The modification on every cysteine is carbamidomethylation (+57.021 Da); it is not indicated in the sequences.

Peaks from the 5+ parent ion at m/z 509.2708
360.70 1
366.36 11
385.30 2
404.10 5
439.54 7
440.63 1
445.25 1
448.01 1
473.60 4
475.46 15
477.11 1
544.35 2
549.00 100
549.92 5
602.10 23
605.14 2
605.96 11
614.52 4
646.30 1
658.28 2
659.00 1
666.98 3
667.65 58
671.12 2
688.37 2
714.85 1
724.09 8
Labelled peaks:
  475.46 y8 2+
  549.00 y9 2+
  688.37 b6
  602.10 b11 2+
  667.65 b12 2+
  724.09 b13 2+
Best candidate: DLRFGVKN[Deamidated]GVDMIFASFIRRAE (moderate, 80%)

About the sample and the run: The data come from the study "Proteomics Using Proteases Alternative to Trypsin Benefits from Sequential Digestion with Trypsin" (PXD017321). Sample source (organism): Schizosaccharomyces pombe OY26. Experimental condition: strain: oy26; material: whole cell lysate; extract: in-gel digest with AspN. Peptides were generated by digestion with Asp-N. Fragmentation: CID; instrument: LTQ Orbitrap Elite. MS2 resolution: low (0.5 m/z tolerance).